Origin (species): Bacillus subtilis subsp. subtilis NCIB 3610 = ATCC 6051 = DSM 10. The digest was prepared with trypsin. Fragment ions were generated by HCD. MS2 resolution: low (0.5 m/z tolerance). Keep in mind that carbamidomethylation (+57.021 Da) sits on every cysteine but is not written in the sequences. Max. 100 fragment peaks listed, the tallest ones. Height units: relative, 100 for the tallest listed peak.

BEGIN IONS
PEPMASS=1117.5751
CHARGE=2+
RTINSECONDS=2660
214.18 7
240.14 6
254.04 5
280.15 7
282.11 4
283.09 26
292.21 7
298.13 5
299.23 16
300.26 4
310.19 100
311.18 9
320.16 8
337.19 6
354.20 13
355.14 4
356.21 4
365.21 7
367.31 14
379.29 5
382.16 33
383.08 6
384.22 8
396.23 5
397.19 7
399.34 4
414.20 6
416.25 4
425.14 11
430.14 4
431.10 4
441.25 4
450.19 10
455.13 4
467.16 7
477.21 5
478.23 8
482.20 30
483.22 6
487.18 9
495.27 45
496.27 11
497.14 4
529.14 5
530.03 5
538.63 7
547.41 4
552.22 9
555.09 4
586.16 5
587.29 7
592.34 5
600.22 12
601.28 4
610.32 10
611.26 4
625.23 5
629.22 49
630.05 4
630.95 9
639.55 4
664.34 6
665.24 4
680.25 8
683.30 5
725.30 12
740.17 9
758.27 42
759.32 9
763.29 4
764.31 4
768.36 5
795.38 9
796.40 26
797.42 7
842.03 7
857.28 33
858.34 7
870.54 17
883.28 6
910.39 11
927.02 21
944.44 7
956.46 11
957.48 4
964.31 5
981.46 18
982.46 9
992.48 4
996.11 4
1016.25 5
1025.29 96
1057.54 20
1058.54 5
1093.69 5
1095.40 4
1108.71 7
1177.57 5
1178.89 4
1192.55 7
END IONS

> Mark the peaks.
y2 +YK 310.19
y3 +D 425.14
y4 +G 482.20
y5 +F 629.22
y6 +E 758.27
y7 +V 857.28
y8 +V 956.46
y9 +T 1057.54
y16²⁺ 870.54
y17²⁺ +L 927.02
y19²⁺ +PV 1025.29
b3 +GQP 283.09
b4 +V 382.16
b5 +L 495.27
b6 +G 552.22
b7 +K 680.25
b8 +D 795.38
b9 +D 910.39
b10 +A 981.46
b12 +PV 1177.57
y2-H2O 292.21
b4-NH3 365.21
b5-H2O 477.21
b5-NH3 478.23
a4 354.20
a5 467.16
b4 isotope 383.08
y4 isotope 483.22
b5 isotope 496.27
y5 isotope 630.05
y6 isotope 759.32
y7 isotope 858.34
y8 isotope 957.48
b10 isotope 982.46
y9 isotope 1058.54

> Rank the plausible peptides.
GQPVLGKDDAPVTVVEFGDYK (very high)

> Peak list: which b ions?
b3, b4, b5, b6, b7, b8, b9, b10 and b12.

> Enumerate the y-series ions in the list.
y2, y3, y4, y5, y6, y7, y8, y9, y16, y17 and y19.

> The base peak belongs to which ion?
Assignment for m/z 310.19: y2, i.e. the last 2 residues (YK), charge 1+.